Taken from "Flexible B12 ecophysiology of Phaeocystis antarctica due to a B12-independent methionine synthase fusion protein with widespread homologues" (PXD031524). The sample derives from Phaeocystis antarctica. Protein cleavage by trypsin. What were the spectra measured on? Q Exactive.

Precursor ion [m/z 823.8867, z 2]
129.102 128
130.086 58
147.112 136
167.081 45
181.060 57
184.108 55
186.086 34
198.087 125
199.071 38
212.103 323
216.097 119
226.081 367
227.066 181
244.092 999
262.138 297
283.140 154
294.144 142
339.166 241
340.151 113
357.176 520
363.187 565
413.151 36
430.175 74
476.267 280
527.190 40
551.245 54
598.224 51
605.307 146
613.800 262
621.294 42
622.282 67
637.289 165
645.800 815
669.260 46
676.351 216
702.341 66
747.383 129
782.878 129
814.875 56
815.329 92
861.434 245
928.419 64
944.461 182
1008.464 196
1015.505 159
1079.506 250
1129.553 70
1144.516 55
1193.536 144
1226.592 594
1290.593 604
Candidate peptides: {"QDLPNAM(+15.99)NAAEITDK": "secure, 99%"}
Modified residues: oxidation on M7
Monoisotopic mass: 1645.7618 Da
Source protein: ADP-ribosylation factor (PANT1444_LOCUS10660, A0A7S0EN13)
Residues: 145-159
Measured neutral mass: 1645.759 Da
Fragment assignments: 129.10 y1-H2O; 130.09 y1-NH3; 147.11 y1; 184.11 internal PN-CO; 186.09 internal NA; 212.10 internal PN; 216.10 a2; 226.08 b2-H2O; 227.07 b2-NH3; 244.09 b2; 262.14 y2; 283.14 internal PNA; 339.17 b3-H2O; 340.15 b3-NH3; 357.18 b3; 363.19 y3; 430.18 internal PNAM(+15.99); 476.27 y4; 551.25 b5-NH3; 605.31 y5; 613.80 y12-CH4SO²⁺; 621.29 b6-H2O; 622.28 b6-NH3; 637.29 y12-NH3²⁺; 645.80 y12²⁺; 676.35 y6; 702.34 y13²⁺; 747.38 y7; 814.88 p-H2O²⁺; 861.43 y8; 944.46 y9-CH4SO; 1008.46 y9; 1015.51 y10-CH4SO; 1079.51 y10; 1193.54 y11; 1226.59 y12-CH4SO; 1290.59 y12